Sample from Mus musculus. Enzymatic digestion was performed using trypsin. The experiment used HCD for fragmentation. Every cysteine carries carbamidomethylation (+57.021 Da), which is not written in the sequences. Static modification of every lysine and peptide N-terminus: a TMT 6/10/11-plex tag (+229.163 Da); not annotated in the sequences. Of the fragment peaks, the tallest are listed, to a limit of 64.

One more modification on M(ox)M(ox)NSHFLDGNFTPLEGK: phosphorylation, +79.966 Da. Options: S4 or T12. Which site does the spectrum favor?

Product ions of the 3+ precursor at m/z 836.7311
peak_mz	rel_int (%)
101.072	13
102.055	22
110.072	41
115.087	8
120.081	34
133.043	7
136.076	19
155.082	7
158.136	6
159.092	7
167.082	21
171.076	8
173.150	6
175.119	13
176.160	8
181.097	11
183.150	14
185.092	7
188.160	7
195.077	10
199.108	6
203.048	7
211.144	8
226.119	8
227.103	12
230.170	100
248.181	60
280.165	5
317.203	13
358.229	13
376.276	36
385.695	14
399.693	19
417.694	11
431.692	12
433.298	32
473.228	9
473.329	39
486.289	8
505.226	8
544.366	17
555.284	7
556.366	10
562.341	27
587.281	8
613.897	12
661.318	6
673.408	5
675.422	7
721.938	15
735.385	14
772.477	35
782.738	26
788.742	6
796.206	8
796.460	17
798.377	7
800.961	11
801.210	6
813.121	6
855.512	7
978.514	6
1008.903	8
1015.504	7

Site = T12; peptide = M(ox)M(ox)NSHFLDGNFT(ph)PLEGK. Modification at T12 explains b5++ at 431.692 and b6++ at 505.226; modification at S4 does not.

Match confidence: 98%
Assignments:
E immonium	102.06
H immonium	110.07
F immonium	120.08
cleaved tag	230.17
y1	376.28
b5++	431.69
y2	433.30
b6++	505.23
y3	562.34
b4-CH4SO	661.32
y4	675.42
y5	772.48
b5-CH4SO	798.38
y6-H3PO4	855.51